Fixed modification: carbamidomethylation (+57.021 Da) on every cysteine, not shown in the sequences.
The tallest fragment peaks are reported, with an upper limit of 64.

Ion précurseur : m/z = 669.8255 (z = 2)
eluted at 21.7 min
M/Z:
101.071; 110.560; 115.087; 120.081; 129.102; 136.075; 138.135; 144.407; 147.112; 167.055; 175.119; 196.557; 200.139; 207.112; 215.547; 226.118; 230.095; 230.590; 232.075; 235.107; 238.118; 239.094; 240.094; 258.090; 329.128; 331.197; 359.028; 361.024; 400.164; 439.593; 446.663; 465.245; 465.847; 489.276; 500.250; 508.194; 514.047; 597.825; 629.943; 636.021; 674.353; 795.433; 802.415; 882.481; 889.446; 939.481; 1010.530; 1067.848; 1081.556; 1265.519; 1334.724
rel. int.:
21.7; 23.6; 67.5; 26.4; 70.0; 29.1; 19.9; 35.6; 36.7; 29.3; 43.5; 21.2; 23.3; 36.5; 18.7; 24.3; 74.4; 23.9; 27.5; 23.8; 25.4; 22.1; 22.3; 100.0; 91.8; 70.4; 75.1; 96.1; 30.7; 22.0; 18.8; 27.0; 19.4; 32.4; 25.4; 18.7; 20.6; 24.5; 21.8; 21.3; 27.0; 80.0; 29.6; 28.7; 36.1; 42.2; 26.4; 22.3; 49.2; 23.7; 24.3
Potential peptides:
#1 PCAAGSPGPVNPSK (99%)
Calculated mass: 1337.6398 Da
Precursor error: -2.5 ppm
Share of listed intensity explained: 38%
Backbone bonds with an ion: 6 of 13
From protein: E3 SUMO-protein ligase RanBP2 (RANBP2, A0A671X3V7)
Organism: Sparus aurata
Precursor neutral mass: 1337.636 Da
Explained peaks:
y_1	147.11
y_3	331.20
y_8	795.43
y_10	939.48
y_11	1010.53
y_12	1081.56
b_2	258.09
b_3	329.13
b_4	400.16
y_1-H2O	129.10
a_2	230.10
internal PGPVN	465.25

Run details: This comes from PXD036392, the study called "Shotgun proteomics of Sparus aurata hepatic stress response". The origin of the sample is Sparus aurata. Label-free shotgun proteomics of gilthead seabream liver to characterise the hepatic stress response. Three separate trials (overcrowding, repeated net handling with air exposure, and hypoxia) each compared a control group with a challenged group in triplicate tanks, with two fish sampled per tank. Proteolysis was carried out with trypsin. Recorded on Q Exactive.